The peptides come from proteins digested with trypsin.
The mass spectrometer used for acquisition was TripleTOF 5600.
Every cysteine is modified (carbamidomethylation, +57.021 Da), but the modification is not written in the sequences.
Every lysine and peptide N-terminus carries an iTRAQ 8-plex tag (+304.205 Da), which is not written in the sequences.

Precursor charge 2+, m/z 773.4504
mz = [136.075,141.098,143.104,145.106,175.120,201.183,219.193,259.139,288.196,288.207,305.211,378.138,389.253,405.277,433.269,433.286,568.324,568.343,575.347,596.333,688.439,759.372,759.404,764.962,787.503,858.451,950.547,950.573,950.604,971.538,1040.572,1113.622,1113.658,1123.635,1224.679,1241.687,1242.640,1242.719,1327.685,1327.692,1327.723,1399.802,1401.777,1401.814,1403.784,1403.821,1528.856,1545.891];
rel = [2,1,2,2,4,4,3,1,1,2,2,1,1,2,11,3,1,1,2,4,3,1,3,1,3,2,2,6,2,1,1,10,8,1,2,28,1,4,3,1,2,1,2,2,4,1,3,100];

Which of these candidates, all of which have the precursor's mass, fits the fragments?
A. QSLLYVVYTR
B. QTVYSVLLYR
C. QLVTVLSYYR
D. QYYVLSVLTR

D, peptide QYYVLSVLTR.

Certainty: 0.99
Ions assigned: 136.08 is Imm-Y, 175.12 is y1, 259.14 is y2-NH3, 305.21 is whole tag, 389.25 is y3, 405.28 is a1, 433.27 is b1, 568.34 is a2, 575.35 is y5, 596.33 is b2, 688.44 is y6, 759.40 is b3, 787.50 is y7, 858.45 is b4, 950.57 is y8, 971.54 is b5, 1040.57 is b6-H2O, 1113.62 is y9, 1545.89 is p